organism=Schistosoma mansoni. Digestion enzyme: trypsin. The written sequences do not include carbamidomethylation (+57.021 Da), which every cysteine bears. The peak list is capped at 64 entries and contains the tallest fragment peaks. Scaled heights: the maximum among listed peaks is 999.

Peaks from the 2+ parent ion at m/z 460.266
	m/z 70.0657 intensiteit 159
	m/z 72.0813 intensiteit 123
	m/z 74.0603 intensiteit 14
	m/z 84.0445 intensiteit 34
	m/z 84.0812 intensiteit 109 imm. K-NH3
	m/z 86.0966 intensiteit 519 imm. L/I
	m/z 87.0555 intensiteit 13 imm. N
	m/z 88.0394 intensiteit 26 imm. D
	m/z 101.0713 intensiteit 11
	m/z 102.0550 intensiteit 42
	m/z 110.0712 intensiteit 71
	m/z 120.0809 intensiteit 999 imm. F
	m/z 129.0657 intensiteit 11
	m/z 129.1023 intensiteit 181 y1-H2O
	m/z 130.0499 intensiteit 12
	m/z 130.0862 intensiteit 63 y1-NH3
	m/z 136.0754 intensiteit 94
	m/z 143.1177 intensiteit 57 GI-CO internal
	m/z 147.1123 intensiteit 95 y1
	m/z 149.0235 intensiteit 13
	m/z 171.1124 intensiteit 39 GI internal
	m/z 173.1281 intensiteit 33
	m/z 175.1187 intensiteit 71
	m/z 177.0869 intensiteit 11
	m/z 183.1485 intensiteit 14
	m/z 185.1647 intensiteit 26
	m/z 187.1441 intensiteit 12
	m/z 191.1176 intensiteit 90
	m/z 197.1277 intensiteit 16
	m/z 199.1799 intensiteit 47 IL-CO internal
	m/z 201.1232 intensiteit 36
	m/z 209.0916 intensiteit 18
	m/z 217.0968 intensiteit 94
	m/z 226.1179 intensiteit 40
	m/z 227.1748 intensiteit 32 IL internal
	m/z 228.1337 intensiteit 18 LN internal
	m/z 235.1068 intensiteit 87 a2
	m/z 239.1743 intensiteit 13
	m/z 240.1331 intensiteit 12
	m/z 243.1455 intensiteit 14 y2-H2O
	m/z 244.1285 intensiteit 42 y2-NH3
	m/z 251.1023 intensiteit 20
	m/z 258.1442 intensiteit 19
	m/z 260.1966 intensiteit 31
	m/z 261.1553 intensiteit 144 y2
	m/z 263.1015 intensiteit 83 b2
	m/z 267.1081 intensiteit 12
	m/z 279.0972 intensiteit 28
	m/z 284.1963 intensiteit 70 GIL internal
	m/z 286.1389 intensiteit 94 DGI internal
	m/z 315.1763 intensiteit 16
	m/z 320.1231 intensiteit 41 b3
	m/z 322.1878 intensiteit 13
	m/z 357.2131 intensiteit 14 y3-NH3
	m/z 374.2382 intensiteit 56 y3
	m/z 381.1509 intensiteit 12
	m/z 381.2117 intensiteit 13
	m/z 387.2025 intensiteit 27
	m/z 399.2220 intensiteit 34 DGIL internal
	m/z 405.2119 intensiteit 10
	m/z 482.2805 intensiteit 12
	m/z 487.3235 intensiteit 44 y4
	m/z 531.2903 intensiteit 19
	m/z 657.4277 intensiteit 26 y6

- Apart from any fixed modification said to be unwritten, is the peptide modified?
  No modifications to list.

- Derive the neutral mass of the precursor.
  918.517 Da, obtained as 2 × (m/z − 1.00728).

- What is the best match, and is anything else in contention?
  FDGILLNK (99%)